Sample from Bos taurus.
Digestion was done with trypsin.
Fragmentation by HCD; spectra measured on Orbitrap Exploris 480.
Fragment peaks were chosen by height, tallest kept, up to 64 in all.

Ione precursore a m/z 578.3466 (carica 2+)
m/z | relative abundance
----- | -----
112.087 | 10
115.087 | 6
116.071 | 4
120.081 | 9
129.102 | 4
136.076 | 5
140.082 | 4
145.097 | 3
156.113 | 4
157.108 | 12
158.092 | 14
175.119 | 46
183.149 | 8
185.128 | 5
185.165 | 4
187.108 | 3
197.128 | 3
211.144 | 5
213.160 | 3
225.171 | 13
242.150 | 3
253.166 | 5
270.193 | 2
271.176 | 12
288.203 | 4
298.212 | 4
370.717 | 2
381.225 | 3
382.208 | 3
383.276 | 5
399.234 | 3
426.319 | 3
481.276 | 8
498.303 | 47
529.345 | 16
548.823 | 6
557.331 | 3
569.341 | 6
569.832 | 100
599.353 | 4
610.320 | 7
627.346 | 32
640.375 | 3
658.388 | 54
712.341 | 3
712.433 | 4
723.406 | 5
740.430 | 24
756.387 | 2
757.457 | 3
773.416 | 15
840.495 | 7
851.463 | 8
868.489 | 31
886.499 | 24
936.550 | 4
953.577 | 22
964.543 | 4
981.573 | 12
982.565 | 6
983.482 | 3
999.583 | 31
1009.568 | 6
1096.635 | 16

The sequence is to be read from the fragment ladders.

The precursor at m/z 578.3466 with charge 2+ has a neutral mass of 1154.679 Da.

y series | from C-terminus | start H2O + H+ (19.018):
y1 175.119: +156.101 = R
y2 288.203: +113.084 = L/I
y4 529.345: +241.142 = a gap, perhaps L/I + Q
y5 658.388: +129.043 = E
y6 773.416: +115.028 = D
y7 886.499: +113.083 = L/I
y8 999.583: +113.084 = L/I
From the last y ion to the whole peptide (MH+): 156.10 = R

b ions, from the N-terminus, starting at a proton (1.007):
b2 270.193: +269.186 = a gap, perhaps L/I + R
b3 383.276: +113.083 = L/I
b4 498.303: +115.027 = D
b5 627.346: +129.043 = E
b6 740.430: +113.084 = L/I
b7 868.489: +128.059 = Q
b8 981.573: +113.084 = L/I
Remainder from the last b ion to MH+ minus water: 156.10 = R

RLLDELQLR matches; calculated mass 1154.677 Da. The steps do not tell L from I, so the letters chosen there are not shown by the ladders.

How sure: 99%
Peak annotations: 112.087 R-NH3 immonium | 157.108 y1-H2O | 158.092 y1-NH3 | 175.119 y1 | 242.150 internal-LQ | 253.166 b2-NH3 | 270.193 b2 | 271.176 y2-NH3 | 288.203 y2 | 370.717 b6(2+) | 383.276 b3 | 399.234 y3-NH3 | 481.276 b4-NH3 | 498.303 b4 | 529.345 y4 | 569.341 prec-H2O(2+) | 569.832 prec-NH3(2+) | 599.353 a5 | 610.320 b5-NH3 | 627.346 b5 | 640.375 y5-H2O | 658.388 y5 | 712.433 a6 | 723.406 b6-NH3 | 740.430 b6 | 756.387 y6-NH3 | 773.416 y6 | 840.495 a7 | 851.463 b7-NH3 | 868.489 b7 | 886.499 y7 | 953.577 a8 | 964.543 b8-NH3 | 981.573 b8 | 982.565 y8-NH3 | 999.583 y8